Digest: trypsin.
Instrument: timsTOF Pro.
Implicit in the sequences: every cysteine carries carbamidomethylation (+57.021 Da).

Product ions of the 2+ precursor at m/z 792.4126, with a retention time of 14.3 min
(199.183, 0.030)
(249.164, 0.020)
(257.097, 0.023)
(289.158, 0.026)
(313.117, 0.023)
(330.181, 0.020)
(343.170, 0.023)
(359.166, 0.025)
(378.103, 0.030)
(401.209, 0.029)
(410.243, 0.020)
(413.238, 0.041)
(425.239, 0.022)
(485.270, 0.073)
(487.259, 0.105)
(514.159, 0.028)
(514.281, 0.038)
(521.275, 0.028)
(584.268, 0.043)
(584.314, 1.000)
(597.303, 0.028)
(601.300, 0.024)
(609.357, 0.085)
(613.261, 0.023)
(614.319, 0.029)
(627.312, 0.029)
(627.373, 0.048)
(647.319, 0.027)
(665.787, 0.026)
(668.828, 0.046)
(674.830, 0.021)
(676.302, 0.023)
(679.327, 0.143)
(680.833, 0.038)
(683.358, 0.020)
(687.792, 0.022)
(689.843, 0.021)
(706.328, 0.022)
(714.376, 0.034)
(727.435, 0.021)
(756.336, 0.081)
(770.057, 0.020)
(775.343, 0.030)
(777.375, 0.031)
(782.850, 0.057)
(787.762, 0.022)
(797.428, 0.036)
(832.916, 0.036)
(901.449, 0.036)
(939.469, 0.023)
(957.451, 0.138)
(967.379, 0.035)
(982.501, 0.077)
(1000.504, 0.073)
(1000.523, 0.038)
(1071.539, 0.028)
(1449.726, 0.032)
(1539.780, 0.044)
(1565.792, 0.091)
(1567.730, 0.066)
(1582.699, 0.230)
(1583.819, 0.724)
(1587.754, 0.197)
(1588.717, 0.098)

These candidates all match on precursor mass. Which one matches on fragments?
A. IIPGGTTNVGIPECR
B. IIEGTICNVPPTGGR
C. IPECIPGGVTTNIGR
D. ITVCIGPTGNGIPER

B
Matched fragment ions of the b and y series: 1 for A, 11 for B, 0 for C and 1 for D.

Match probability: 99%
Assignments: 289.158 (y3) | 487.259 (y5) | 584.314 (y6) | 797.428 (y8) | 957.451 (y9) | 679.327 (y13++) | 413.238 (b4) | 514.281 (b5) | 627.373 (b6) | 901.449 (b8) | 1000.504 (b9) | 609.357 (b6-H2O) | 982.501 (b9-H2O) | 199.183 (a2) | 1583.819 (prec)